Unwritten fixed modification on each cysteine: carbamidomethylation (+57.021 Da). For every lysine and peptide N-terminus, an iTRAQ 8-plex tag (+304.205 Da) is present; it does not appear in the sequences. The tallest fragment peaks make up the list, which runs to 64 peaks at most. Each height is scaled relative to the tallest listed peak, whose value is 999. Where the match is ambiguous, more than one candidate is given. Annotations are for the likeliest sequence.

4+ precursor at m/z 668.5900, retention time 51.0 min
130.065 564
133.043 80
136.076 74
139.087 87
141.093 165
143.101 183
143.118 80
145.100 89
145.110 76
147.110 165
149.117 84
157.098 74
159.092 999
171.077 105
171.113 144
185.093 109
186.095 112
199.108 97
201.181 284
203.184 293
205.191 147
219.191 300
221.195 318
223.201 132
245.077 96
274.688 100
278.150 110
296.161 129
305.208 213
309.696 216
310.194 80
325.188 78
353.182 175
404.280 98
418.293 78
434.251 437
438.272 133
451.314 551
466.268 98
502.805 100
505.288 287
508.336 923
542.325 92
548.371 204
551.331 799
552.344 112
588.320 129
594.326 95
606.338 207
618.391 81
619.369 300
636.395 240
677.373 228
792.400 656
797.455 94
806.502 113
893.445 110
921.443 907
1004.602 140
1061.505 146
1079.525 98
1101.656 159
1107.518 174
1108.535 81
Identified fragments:
159.092 → immonium W
508.336 → y(2)
921.443 → b(6)
551.331 → y(8) 2+
792.400 → b(5)
451.314 → y(1)
434.251 → b(1)
619.369 → y(3)-NH3
505.288 → b(2)
636.395 → y(3)
677.373 → b(4)
305.208 → intact tag
606.338 → b(3)
353.182 → int(PPTG)
1107.518 → b(7)
1101.656 → y(8)
171.113 → int(GL)
1004.602 → y(7)
588.320 → b(3)-H2O
296.161 → int(TPP)
806.502 → y(5)
278.150 → int(TPP-H2O)
893.445 → a(6)
502.805 → y(7) 2+
1079.525 → a(7)
199.108 → int(TP)
245.077 → int(DE)
594.326 → int(PPTGLQ)
542.325 → y(8)-H2O 2+
133.043 → immonium C(cam)
143.118 → int(GL-CO)
310.194 → y(3)-NH3 2+
Top candidate: EATADEWTTCTPPTGLQGK
Probability: 0.99
Formula: C101[13C]14H183N29[15N]2O39S | Mass error: -4.2 ppm | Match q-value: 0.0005 | Observed mass: 2670.331 Da | Residues whose order the peaks leave open: T8-T11, P13-T14, G15-L16

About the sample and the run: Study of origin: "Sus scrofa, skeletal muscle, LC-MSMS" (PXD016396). The sample analysed here came from Sus scrofa domesticus. Sample conditions: run type: fraction series; strain: Duroc x Landrace x Large White crossbred; material: longissimus dorsi skeletal muscle; multiplexed diets: control (1.31% lysine), lysine deficiency (0.83% lysine), lysine rescue, pooled reference; fraction: 10. Peptides were produced with trypsin as the protease. The spectra come from Orbitrap Fusion, and fragmentation was by HCD.